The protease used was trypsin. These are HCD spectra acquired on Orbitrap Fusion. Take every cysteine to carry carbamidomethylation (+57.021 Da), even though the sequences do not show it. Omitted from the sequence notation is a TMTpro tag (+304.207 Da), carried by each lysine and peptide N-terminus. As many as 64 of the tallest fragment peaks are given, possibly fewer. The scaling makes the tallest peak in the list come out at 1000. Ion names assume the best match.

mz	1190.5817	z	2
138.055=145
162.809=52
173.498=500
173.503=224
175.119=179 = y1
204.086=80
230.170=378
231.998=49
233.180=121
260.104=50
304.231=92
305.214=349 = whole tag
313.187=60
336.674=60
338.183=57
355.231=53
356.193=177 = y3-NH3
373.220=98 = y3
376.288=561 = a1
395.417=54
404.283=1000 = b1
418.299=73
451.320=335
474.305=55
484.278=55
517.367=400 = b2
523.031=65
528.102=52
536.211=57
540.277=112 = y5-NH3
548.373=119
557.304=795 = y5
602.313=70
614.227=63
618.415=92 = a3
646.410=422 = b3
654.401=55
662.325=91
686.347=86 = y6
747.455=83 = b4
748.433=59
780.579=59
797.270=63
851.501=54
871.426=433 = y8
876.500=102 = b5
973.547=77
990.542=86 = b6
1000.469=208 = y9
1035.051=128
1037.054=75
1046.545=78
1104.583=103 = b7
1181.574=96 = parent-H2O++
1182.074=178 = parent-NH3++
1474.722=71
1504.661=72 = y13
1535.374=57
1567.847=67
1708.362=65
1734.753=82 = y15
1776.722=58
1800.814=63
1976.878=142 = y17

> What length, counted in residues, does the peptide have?
The peptide is 18 residues long.

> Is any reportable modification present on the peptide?
No, none.

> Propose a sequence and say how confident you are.
VLETENNFEEGQEPSPTR
Chance of being right: 99%
Alternatives: nothing close

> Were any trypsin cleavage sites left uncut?
No site was missed.

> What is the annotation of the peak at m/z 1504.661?
m/z 1504.661 represents y13, namely the last 13 residues (NNFEEGQEPSPTR), charge 1+.

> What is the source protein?
Microtubule-actin cross-linking factor 1 (Macf1, D3ZHV2), residues 1882 to 1899.

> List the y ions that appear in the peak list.
y1, y3, y5, y6, y8, y9, y13, y15 and y17.